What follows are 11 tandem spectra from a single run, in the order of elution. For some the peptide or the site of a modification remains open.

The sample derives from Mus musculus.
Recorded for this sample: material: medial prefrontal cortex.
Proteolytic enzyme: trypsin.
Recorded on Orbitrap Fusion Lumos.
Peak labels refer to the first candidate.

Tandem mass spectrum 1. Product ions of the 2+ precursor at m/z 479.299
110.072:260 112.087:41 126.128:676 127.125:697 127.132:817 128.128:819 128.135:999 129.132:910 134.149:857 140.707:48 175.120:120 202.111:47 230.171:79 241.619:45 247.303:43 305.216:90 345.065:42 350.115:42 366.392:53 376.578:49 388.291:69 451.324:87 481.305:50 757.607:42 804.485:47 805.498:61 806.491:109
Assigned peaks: none made
Leading candidate: no peptide assigned
Neutral mass: 956.583 Da

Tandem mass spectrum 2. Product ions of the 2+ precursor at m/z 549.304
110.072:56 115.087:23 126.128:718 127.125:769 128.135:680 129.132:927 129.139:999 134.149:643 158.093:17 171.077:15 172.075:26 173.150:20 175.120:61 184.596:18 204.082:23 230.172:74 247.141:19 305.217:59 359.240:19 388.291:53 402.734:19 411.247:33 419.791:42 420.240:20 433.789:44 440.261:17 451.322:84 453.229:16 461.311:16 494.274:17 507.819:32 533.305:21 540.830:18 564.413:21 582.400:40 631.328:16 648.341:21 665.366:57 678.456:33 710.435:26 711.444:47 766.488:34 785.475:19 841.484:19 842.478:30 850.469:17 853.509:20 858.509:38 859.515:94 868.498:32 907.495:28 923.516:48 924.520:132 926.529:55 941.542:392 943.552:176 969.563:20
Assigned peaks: none made
Leading candidate: unidentified
Neutral mass: 1096.593 Da

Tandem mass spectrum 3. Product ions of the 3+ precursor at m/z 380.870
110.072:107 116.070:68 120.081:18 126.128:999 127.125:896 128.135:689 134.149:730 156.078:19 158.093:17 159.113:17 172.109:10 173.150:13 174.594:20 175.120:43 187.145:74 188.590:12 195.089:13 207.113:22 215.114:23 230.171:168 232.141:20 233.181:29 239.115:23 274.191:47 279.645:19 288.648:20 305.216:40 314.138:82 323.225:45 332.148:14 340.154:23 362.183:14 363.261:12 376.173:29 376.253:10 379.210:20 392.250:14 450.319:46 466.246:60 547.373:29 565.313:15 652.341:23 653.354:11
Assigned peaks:
* 110.072 = H immonium
* 120.081 = F immonium
* 158.093 = y1-NH3
* 175.120 = y1
* 188.590 = b3++
* 215.114 = y2-NH3
* 232.141 = y2
* 239.115 = b2
* 279.645 = b5-H2O++
* 288.648 = b5++
* 362.183 = y3-NH3
* 376.173 = b3
* 379.210 = y3
* 466.246 = y4
* 565.313 = y5
* 652.341 = y6
Leading candidate: HTHLSVSFGR (high, 90%)
Backbone bonds with an ion: 8 of 9
Neutral mass: 1139.588 Da
Order not shown by the fragments: H1-T2

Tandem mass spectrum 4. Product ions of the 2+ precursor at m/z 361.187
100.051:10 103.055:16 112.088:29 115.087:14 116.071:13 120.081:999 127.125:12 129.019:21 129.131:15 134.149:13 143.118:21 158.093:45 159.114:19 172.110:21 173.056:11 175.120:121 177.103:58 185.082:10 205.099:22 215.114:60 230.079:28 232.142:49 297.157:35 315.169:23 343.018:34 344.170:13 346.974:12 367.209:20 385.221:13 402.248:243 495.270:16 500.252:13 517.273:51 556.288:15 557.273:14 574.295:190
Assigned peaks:
* 112.088 = R-NH3 immonium
* 120.081 = F immonium
* 158.093 = y1-NH3
* 173.056 = int(GD)
* 175.120 = y1
* 177.103 = a2
* 205.099 = b2
* 215.114 = y2-NH3
* 230.079 = int(GDG)
* 232.142 = y2
* 385.221 = y4-NH3
* 402.248 = y4
* 500.252 = y5-NH3
* 517.273 = y5
* 556.288 = y6-H2O
* 557.273 = y6-NH3
* 574.295 = y6
Leading candidate: FGDGIGR (high, 85%)
Backbone bonds with an ion: 5 of 6
Neutral mass: 720.359 Da
Order not shown by the fragments: G4-I5

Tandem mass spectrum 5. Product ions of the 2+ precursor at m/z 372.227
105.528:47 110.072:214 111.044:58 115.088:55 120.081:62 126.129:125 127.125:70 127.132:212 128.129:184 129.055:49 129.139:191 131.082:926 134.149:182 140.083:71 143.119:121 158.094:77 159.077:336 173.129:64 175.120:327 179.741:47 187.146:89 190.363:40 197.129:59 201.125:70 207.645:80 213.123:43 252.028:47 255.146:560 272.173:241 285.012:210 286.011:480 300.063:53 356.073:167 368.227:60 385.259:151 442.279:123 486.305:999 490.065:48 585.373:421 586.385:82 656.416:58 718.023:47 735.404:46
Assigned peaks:
* 131.082 = a2
* 158.094 = y1-NH3
* 159.077 = b2
* 173.129 = int(VT-CO)
* 175.120 = y1
* 201.125 = int(VT)
* 255.146 = y2-NH3
* 272.173 = y2
* 368.227 = y3-NH3
* 385.259 = y3
* 486.305 = y4
* 585.373 = y5
* 656.416 = y6
Leading candidate: SAVTLPR (very high, 98%)
Backbone bonds with an ion: 6 of 6
Neutral mass: 742.439 Da
Order not shown by the fragments: none

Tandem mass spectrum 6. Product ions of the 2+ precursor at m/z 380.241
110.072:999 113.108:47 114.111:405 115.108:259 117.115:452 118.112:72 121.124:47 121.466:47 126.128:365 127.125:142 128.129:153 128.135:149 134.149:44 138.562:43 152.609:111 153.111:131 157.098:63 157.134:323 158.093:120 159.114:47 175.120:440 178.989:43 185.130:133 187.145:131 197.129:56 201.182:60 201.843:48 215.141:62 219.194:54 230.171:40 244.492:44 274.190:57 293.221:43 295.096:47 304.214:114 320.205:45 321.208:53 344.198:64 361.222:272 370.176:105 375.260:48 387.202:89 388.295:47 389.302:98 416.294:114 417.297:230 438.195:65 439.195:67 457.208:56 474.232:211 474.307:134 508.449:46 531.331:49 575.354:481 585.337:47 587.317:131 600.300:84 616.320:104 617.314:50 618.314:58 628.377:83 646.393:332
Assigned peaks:
* 157.134 = a2
* 158.093 = y1-NH3
* 175.120 = y1
* 185.130 = b2
* 274.190 = y2
* 344.198 = y3-NH3
* 361.222 = y3
* 474.307 = y4
* 575.354 = y5
* 628.377 = y6-H2O
* 646.393 = y6
Leading candidate: LATLSVR (high, 95%)
Backbone bonds with an ion: 6 of 6
Neutral mass: 758.467 Da
Order not shown by the fragments: none

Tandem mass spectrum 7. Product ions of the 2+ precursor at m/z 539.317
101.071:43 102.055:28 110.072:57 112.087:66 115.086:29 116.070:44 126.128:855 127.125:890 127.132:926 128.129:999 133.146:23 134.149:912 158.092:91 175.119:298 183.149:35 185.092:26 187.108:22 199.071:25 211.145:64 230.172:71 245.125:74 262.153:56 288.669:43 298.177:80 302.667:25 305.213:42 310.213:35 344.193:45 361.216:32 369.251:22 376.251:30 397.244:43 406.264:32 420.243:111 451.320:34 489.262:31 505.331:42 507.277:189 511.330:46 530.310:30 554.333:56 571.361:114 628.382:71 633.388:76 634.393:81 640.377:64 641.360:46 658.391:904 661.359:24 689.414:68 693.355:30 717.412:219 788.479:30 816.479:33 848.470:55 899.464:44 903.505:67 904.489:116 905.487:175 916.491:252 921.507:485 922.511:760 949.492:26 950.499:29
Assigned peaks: none made
Leading candidate: no peptide assigned
Neutral mass: 1076.619 Da

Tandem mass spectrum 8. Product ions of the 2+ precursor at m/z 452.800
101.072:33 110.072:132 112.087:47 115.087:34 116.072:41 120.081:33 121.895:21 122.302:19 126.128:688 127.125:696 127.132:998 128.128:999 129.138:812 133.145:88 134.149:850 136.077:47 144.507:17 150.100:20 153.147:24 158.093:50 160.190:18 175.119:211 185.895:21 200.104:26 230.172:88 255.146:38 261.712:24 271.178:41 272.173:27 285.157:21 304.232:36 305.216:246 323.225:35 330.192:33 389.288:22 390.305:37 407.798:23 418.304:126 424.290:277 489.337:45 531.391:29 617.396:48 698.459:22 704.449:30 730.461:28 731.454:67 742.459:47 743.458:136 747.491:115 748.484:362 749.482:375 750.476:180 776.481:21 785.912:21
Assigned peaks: none made
Leading candidate: unknown
Neutral mass: 903.585 Da

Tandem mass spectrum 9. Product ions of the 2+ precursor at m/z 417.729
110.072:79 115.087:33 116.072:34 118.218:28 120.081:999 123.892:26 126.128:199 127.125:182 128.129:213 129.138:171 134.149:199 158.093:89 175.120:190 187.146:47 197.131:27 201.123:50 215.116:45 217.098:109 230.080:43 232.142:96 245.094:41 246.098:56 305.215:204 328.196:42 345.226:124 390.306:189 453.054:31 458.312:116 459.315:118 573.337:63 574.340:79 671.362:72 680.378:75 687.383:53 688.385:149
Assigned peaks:
* 120.081 = F immonium
* 158.093 = y1-NH3
* 175.120 = y1
* 215.116 = y2-NH3
* 230.080 = int(ND)
* 232.142 = y2
* 245.094 = b2-NH3
* 328.196 = y3-NH3
* 345.226 = y3
* 458.312 = y4
* 573.337 = y5
* 687.383 = y6
Leading candidate: FNDILGR (high, 95%)
Backbone bonds with an ion: 6 of 6
Neutral mass: 833.443 Da
Order not shown by the fragments: none

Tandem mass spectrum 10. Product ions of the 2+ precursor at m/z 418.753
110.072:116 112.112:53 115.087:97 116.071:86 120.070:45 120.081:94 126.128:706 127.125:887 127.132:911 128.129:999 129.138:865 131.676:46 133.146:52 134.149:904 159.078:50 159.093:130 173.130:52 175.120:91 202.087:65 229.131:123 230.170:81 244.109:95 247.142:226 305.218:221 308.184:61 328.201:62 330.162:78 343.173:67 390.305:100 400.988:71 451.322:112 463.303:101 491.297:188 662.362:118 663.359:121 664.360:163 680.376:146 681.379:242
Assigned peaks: none made
Leading candidate: none found
Neutral mass: 835.491 Da

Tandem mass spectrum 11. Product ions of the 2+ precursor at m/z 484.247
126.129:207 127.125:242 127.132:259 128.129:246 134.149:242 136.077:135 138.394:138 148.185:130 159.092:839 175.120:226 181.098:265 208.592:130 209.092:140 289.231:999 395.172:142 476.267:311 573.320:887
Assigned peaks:
* 159.092 = W immonium
* 175.120 = y1
* 181.098 = a2
* 209.092 = b2
* 395.172 = b3
* 476.267 = y4
* 573.320 = y5
Leading candidate: (-17.03)-QPWPGIMR (moderate, 75%)
Neutral mass: 966.479 Da